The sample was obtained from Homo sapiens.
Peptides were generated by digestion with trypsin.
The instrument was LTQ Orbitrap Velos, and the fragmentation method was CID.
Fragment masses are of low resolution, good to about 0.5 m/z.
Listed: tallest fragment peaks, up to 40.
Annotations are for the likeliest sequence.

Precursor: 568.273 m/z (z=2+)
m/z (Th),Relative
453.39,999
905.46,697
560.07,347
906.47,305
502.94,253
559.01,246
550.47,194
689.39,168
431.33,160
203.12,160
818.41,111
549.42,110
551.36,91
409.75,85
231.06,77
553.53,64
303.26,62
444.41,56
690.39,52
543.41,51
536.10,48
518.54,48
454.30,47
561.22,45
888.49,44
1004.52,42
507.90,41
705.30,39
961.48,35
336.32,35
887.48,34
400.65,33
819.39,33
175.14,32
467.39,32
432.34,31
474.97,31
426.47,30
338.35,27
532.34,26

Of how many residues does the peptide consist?
It has 9 residues.

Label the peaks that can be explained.
y1 +R 175.14
y2 +Q 303.26
y3 +K 431.33
y5 +EE 689.39
y6 +E 818.41
y6++ 409.75
y7 +S 905.46
y7++ 453.39
y8 +V 1004.52
y8++ 502.94
b2 +MV 231.06
b6 705.30
b8 +KQ 961.48
y4-NH3 543.41
y7-H2O 887.48
y7-NH3 888.49
a2 203.12
prec-H2O++ 559.01
y3 13C 432.34
y5 13C 690.39
y6 13C 819.39
y7 13C 906.47

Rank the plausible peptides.
MVSEEEKQR
Match confidence: 99%

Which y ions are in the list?
y1, y2, y3, y5, y6, y7 and y8.

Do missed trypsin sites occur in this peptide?
Yes; the enzyme missed 1, after K7.

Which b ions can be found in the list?
b2, b6 and b8.

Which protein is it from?
Coiled-coil domain-containing protein 43 (CCDC43, Q96MW1), residues 119 to 127.